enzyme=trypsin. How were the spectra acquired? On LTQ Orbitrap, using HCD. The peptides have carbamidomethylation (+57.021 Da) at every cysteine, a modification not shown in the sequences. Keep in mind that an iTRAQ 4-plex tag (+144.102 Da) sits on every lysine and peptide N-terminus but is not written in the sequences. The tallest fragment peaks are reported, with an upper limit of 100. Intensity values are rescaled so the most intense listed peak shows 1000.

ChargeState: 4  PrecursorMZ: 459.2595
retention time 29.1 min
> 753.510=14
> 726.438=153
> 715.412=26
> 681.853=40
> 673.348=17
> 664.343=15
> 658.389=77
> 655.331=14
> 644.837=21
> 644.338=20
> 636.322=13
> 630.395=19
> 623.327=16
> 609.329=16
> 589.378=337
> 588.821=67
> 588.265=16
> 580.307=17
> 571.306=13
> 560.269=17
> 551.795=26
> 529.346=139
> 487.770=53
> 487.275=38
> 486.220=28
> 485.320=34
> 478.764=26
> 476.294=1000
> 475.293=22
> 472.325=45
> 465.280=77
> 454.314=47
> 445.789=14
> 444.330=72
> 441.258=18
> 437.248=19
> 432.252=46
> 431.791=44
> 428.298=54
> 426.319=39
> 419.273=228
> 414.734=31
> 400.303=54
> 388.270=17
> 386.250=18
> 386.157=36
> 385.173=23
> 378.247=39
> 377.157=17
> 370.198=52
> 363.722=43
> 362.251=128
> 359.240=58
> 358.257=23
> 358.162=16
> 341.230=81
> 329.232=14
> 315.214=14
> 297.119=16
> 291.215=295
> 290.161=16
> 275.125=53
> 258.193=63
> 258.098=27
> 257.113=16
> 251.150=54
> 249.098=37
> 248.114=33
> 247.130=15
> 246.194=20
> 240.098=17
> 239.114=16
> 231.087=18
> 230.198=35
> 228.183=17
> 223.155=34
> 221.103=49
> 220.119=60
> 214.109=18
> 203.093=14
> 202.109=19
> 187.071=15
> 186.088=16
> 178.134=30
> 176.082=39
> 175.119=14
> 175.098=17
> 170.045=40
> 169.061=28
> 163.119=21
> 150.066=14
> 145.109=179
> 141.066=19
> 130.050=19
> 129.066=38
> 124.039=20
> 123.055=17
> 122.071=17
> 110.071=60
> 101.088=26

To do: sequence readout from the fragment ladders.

Neutral mass 1833.009 Da (precursor m/z 459.2595, 4+).

Reading the y ions from the C-terminus, with water plus a proton (19.018) as the start:
y1 291.215: +272.197 = K(+144.10)
y2 362.251: +71.036 = A
y3 419.273: +57.022 = G
y4 476.294: +57.021 = G
y5 589.378: +113.084 = L/I
y6 726.438: +137.060 = H
Last y ion to MH+: 1107.58 = a gap that this step does not resolve

b series, read from the N-terminus, starting from a proton (1.007):
b1 258.193: +257.186 = L/I with the terminal +144.10
b2 359.240: +101.047 = T
b3 472.325: +113.085 = L/I
b4 529.346: +57.021 = G
b5 658.389: +129.043 = E
b6 715.412: +57.023 = G

The complement of y 726.438 lies 393.17 from b 715.412: a gap that this step does not resolve

These steps get as far as LTLGEG(393.17 Da)HLGGAK, leaving the gaps open. Mass does not tell L from I, so L stands for either.

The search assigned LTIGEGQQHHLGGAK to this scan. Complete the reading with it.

393.17 = QQH (calculated 393.176)
The whole peptide comes to 1833.010 Da, against 1833.009 measured.

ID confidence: almost certain
Assignments:
m/z 110.071: imm. H
m/z 129.066: internal-GA
m/z 145.109: cleaved tag
m/z 169.061: internal-GE-H2O
m/z 186.088: internal-GQ
m/z 187.071: internal-GE
m/z 223.155: internal-HL-CO
m/z 230.198: a1
m/z 247.130: internal-HH-CO
m/z 251.150: internal-HL
m/z 258.193: b1
m/z 275.125: internal-HH
m/z 291.215: y1
m/z 341.230: b2-H2O
m/z 359.240: b2
m/z 362.251: y2
m/z 363.722: y6^2
m/z 419.273: y3
m/z 432.252: y7^2
m/z 444.330: a3
m/z 454.314: b3-H2O
m/z 472.325: b3
m/z 476.294: y4
m/z 487.770: y8-NH3^2
m/z 529.346: b4
m/z 551.795: y9-NH3^2
m/z 580.307: y10-NH3^2
m/z 588.821: y10^2
m/z 589.378: y5
m/z 623.327: b10^2
m/z 630.395: a5
m/z 644.338: y11-H2O^2
m/z 644.837: y11-H2O^2 iso1
m/z 658.389: b5
m/z 681.853: y12^2
m/z 715.412: b6
m/z 726.438: y6